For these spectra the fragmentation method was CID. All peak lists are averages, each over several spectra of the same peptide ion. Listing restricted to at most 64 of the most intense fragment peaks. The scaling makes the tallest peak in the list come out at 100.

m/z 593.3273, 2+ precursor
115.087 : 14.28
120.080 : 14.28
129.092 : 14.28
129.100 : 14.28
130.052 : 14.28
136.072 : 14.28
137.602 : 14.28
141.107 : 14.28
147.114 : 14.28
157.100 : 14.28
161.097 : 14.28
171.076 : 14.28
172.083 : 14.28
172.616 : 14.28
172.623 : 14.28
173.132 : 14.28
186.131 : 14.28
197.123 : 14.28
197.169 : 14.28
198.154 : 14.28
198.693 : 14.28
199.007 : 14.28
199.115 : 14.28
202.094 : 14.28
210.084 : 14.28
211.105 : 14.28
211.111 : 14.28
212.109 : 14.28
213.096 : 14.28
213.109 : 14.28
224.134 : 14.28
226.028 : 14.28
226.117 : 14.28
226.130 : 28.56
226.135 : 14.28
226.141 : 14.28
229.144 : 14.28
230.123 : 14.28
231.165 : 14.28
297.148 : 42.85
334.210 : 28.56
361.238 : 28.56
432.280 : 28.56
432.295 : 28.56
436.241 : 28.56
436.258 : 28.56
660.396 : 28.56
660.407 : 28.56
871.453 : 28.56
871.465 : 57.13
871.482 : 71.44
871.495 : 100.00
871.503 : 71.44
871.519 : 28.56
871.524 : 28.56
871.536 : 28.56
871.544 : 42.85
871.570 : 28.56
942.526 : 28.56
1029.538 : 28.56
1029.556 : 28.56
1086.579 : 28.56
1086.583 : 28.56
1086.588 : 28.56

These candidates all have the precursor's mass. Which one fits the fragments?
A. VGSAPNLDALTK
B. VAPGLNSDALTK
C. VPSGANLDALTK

Final answer: A, VGSAPNLDALTK. Matched fragment ions of the b and y series: 10 for A, 4 for B and 6 for C.

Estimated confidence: 99%
Interpreted peaks: 129.100 (a2), 147.114 (y1), 157.100 (b2), 226.117 (b3-H2O), 297.148 (b4-H2O), 361.238 (y3), 432.280 (y4), 436.241 (y8^2+), 660.396 (y6), 871.495 (y8), 942.526 (y9), 1029.556 (y10), 1086.579 (y11)